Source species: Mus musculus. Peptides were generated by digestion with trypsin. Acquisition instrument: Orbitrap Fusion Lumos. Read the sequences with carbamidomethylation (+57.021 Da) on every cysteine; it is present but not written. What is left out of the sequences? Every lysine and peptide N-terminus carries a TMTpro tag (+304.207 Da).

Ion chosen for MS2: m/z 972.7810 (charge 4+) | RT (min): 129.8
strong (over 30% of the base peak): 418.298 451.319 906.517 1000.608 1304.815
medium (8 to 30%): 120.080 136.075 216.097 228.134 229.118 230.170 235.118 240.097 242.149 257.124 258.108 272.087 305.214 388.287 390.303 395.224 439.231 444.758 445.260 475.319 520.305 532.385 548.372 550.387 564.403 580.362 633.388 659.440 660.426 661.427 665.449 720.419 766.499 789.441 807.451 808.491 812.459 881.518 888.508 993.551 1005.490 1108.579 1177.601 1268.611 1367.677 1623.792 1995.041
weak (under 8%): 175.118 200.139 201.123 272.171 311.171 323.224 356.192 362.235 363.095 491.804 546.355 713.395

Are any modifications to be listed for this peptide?
None to report.

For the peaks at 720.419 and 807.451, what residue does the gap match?
Delta = 87.032; match: serine (S) (residue mass 87.032).

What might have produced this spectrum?
TNLSSVSDCVQQVVELLQEQNIVPHTTIK, probability 0.99

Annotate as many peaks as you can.
200.139: internal NL-28
201.123: internal LS
228.134: internal NL
229.118: internal VE
235.118: internal PH
240.097: internal QE-18
242.149: internal LQ
257.124: internal QQ
258.108: internal QE
305.214: intact tag
356.192: internal VQQ
363.095: internal SDC
451.319: y1
491.804: y6-18^2
520.305: b2
564.403: y2
633.388: b3
665.449: y3
720.419: b4
766.499: y4
789.441: b5-18
807.451: b5
888.508: b6-18
906.517: b6
993.551: b7
1000.608: y6
1108.579: b8
1268.611: b9
1367.677: b10
1623.792: b12

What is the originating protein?
Bifunctional 3'-phosphoadenosine 5'-phosphosulfate synthase 2 (Papss2, O88428), residues 195 to 223 (not unique: other genes encoding it, 1).

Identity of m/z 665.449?
Assignment for m/z 665.449: y3, i.e. the last 3 residues (TIK), charge 1+.

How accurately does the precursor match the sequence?
theoretical_mz=972.7813; error=-0.3 ppm.